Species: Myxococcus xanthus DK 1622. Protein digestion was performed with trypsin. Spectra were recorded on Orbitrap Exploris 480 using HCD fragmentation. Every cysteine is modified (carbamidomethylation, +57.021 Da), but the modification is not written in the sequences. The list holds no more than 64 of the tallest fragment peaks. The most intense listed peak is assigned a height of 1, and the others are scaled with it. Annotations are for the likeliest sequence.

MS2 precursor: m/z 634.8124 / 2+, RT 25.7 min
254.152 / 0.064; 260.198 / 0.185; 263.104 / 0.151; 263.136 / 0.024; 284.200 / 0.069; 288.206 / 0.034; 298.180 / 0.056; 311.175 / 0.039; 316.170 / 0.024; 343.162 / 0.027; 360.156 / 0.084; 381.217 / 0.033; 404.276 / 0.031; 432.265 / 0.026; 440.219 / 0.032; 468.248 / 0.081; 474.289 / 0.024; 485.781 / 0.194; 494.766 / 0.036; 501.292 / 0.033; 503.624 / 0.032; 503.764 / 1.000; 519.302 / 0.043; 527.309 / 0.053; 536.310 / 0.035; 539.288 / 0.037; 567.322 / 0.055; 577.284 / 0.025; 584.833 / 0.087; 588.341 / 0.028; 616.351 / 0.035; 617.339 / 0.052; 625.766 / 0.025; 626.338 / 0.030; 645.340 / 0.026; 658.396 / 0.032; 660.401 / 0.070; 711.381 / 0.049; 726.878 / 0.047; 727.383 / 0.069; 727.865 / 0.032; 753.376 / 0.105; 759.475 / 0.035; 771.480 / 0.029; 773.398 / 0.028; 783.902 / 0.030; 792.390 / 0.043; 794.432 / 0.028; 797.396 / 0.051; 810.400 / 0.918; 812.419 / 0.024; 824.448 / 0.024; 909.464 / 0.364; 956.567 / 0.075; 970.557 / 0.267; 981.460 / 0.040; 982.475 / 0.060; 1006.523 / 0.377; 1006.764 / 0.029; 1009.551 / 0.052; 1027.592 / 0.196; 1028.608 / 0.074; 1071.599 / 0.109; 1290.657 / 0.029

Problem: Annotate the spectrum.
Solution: 254.15 is int PVG; 263.10 is b2; 343.16 is int VGGE; 360.16 is b3; 381.22 is y3; 468.25 is y4; 494.77 is y10-H2O^2; 503.76 is y10^2; 539.29 is int PVGGEV; 567.32 is y5; 753.38 is y7; 792.39 is y8-H2O; 810.40 is y8; 909.46 is y9; 1006.52 is y10

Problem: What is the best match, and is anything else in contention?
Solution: DFPVGGEVSFSK
Assignment confidence: firm

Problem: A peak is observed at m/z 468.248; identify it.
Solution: The ion at m/z 468.248 is y4, corresponding to the last 4 residues (SFSK), charge 1+.

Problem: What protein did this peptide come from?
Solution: Immunity MXAN-0049 protein domain-containing protein (MXAN_0049, Q1DG91), residues 38 to 49.

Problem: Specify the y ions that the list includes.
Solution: y3, y4, y5, y7, y8, y9 and y10.

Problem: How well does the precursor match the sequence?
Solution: Calculation gives m/z 634.8115, hence an error of +1.4 ppm.